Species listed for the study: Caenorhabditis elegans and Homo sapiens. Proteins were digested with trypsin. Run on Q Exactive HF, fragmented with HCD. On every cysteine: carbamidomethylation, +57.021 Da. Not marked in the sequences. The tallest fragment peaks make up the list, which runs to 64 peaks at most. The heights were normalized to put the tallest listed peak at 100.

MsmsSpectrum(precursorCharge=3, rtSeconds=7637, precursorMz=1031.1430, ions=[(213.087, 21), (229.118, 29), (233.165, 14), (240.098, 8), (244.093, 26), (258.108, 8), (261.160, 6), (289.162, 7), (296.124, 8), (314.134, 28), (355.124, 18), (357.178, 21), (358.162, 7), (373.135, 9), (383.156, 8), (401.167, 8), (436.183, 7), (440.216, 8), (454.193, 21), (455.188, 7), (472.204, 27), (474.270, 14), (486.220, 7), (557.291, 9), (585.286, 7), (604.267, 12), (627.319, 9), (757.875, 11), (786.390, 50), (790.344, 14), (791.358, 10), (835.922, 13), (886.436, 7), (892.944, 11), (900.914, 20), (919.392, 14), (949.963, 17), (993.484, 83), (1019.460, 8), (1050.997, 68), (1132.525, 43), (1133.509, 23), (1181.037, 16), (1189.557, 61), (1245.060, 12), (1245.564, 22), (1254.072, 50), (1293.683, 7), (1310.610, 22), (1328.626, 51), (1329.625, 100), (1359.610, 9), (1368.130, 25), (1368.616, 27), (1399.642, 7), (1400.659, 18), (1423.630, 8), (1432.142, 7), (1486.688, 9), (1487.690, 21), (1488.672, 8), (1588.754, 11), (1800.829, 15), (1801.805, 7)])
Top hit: VEQDLENYDSNNVGGGFGGPRPWEAIDR
Conf.: very strong, 99%
Modified residues: none | Elemental formula: C133H195N39O47 | Backbone bonds with an ion: 17 of 27 | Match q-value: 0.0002 | Protein match: TEP1-F (tep-1, Q7YTU0) | Residues: 642-669 | Measured neutral mass: 3090.407 Da
Assigned peaks:
mz,ion
474.27,y4
886.44,y7 +PWE
627.32,y11(2+)
757.88,y14(2+) +GGF
786.39,y15(2+) +G
835.92,y16(2+) +V
892.94,y17(2+) +N
949.96,y18(2+) +N
993.48,y19(2+) +S
1051.00,y20(2+) +D
1132.53,y21(2+) +Y
1189.56,y22(2+) +N
1254.07,y23(2+) +E
1310.61,y24(2+) +L
1368.13,y25(2+) +D
1432.14,y26(2+) +Q
229.12,b2 +VE
357.18,b3 +Q
472.20,b4 +D
585.29,b5 +L
1245.06,b23(2+)
1181.04,y22-NH3(2+)
1245.56,y23-NH3(2+)
1359.61,y25-NH3(2+)
1423.63,y26-NH3(2+)
454.19,b4-H2O
557.29,a5
240.10,internal-EQ-H2O
244.09,internal-QD
258.11,internal-EQ
355.12,internal-EQD-H2O
358.16,internal-DLE
373.14,internal-EQD
486.22,internal-EQDL